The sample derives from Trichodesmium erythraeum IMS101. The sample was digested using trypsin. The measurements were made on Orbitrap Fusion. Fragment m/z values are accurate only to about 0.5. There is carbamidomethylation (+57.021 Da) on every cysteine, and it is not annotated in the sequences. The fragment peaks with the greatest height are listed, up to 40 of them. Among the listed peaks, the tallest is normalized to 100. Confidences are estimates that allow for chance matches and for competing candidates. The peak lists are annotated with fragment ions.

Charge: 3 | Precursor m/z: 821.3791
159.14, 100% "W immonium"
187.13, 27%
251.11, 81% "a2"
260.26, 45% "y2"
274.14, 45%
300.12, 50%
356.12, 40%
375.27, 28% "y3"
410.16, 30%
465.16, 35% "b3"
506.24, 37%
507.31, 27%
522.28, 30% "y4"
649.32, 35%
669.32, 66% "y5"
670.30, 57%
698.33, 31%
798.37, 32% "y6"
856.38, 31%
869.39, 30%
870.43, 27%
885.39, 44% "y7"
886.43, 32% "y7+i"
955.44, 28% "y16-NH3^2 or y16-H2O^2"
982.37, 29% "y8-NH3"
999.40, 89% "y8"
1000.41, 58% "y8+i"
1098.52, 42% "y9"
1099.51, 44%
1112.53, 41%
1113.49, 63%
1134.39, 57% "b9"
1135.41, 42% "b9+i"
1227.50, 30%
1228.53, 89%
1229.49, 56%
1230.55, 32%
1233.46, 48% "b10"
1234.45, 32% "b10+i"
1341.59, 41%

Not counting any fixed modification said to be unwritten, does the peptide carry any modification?
No, nothing to report.

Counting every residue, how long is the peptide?
20 residues long.

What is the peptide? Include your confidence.
DYWADKPEEVMVNSEFFDLK (high)

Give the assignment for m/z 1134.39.
m/z 1134.39 is identified as b9, representing the first 9 residues (DYWADKPEE), charge 1+.

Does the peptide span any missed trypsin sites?
Zero.

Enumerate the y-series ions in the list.
y2, y3, y4, y5, y6, y7, y8 and y9.

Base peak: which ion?
The ion observed at m/z 159.14 is W immonium. It represents the immonium ion of tryptophan.